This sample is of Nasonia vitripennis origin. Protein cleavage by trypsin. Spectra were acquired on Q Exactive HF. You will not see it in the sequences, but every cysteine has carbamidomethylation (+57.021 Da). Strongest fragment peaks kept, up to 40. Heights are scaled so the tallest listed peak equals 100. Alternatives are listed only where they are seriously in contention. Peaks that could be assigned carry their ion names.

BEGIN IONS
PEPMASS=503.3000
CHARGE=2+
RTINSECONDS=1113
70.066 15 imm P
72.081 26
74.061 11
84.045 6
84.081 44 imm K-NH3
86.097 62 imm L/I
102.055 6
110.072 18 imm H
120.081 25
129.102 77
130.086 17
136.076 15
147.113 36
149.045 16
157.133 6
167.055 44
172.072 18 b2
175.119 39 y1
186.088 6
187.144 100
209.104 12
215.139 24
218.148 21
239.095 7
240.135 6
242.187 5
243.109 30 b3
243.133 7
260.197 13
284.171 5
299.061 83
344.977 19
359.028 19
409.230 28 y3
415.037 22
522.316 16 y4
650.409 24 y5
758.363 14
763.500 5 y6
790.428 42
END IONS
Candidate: GNALKIPHR - 99%
Molecular formula: C44H76N16O11
Error: -2.5 ppm
Matched intensity: 30%
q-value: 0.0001
Species: Nasonia vitripennis
Order not shown by the fragments: G1-N2, P7-H8